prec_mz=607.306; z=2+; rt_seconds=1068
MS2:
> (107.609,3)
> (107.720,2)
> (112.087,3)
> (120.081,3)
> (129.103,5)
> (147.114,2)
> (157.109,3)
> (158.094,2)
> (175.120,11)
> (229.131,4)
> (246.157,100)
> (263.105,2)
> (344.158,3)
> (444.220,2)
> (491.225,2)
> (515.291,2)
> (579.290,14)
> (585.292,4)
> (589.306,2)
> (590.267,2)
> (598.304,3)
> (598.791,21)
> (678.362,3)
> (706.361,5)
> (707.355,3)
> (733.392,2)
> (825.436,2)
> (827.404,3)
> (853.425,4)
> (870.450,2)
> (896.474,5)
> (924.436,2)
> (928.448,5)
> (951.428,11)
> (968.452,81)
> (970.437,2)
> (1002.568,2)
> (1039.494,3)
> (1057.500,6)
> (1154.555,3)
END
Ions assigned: immonium R-NH3 (112.087) | immonium F (120.081) | y1-H2O+ (157.109) | y1-NH3+ (158.094) | y1+ (175.120) | y2-NH3+ (229.131) | y2+ (246.157) | int(FD) (263.105) | y3-NH3+ (344.158) | b4+ (444.220) | y4-NH3+ (491.225) | y5-H2O+ (589.306) | b5-NH3+ (590.267) | precursor-H2O++ (598.304) | precursor-NH3++ (598.791) | a6+ (678.362) | b6+ (706.361) | y7+ (827.404) | b7+ (853.425) | y8+ (928.448) | b8-NH3+ (951.428) | b8+ (968.452) | b9+ (1039.494) | y9+ (1057.500)
Top candidate: RETGYVFDAR
Conf.: 99%
Modifications: none | Chemical formula: C53H80N16O17 | Calculated monoisotopic mass: 1212.5887 Da | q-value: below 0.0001 | Protein: 2-oxoacid:acceptor oxidoreductase subunit alpha (C3Y92_08000, A0A4P6HKM0) | Location: 532-541 | Stretches of unproven order: Y5-V6

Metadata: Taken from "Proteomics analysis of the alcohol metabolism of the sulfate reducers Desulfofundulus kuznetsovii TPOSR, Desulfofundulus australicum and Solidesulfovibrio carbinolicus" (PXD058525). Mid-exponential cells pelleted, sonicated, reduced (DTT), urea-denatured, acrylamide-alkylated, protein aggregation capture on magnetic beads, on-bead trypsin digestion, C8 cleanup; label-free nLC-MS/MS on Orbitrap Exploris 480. Sample details: material: cells; genotype: wild type; treatment: electron donor: methanol; dose: 20 mM; medium: sulfate basal medium with cobalt and vitamin B12; time: mid-exponential phase. Digestion of the proteins employed trypsin. Fragmentation was carried out by HCD, with Orbitrap Exploris 480 as the instrument.